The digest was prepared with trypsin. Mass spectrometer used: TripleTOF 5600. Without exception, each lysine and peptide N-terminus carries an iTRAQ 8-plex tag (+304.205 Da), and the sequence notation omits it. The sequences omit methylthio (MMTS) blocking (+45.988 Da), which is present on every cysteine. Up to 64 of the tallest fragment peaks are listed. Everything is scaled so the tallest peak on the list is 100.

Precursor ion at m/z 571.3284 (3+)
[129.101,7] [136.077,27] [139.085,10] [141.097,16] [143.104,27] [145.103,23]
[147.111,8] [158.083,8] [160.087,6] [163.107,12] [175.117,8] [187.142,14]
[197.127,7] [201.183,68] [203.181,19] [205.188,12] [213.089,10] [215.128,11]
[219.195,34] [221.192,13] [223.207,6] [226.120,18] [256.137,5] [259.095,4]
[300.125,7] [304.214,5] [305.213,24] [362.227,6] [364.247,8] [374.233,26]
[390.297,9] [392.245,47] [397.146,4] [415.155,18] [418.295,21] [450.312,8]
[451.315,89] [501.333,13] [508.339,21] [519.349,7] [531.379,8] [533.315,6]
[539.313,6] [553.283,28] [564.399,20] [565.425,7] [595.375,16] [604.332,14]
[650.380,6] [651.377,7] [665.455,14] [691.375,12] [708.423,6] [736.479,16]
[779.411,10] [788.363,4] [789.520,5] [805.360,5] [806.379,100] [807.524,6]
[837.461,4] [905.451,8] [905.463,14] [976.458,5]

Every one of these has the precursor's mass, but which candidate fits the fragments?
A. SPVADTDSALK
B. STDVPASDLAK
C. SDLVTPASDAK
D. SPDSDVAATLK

Candidate D, SPDSDVAATLK. How many b and y ions does each candidate match? 3 for A, 2 for B, 2 for C and 9 for D.

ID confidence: 0.99
Assignments:
806.379,b5
451.315,y1
392.245,b1
305.213,tag ion
564.399,y2
736.479,y4
604.332,b3
665.455,y3
364.247,a1
905.451,b6
807.524,y5
789.520,y5-H2O
788.363,b5-H2O